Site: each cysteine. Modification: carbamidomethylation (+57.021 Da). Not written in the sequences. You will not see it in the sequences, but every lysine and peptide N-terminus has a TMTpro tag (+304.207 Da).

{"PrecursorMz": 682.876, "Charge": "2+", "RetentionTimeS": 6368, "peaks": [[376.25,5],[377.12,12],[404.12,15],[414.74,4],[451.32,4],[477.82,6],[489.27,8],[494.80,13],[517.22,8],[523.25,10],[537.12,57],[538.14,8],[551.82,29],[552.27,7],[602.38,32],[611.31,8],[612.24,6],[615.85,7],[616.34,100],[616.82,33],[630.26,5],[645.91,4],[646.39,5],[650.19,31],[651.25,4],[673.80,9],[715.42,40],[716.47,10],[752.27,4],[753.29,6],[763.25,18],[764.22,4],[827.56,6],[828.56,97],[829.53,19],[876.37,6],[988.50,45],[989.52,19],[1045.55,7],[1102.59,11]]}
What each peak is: 377.12 y4+, 537.12 y5+, 650.19 y6+, 763.25 y7+, 876.37 y8+, 376.25 b1+, 489.27 b2+, 602.38 b3+, 715.42 b4+, 828.56 b5+, 988.50 b6+, 1045.55 b7+, 1102.59 b8+, 673.80 precursor-H2O++, 538.14 y5+ M+1, 651.25 y6+ M+1, 716.47 b4+ M+1, 764.22 y7+ M+1, 829.53 b5+ M+1
Potential peptides:
  ALLLLCGGED [0.99]
Modifications: only the fixed ones
Share of listed intensity explained: 59%
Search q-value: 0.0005
Order not shown by the fragments: E9-D10

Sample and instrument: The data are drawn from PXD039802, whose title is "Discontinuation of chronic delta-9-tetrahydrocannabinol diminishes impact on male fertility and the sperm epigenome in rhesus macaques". Organism of origin: Macaca mulatta. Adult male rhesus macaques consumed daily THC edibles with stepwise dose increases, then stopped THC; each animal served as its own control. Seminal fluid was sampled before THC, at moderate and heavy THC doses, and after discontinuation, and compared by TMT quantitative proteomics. Recorded for this sample: run type: fraction series; material: seminal fluid; mixed conditions: pre-THC, moderate THC, heavy THC and post-discontinuation samples plus pooled reference. The digest was prepared with trypsin. Recorded on Orbitrap Fusion. Fragment m/z values are accurate only to about 0.5.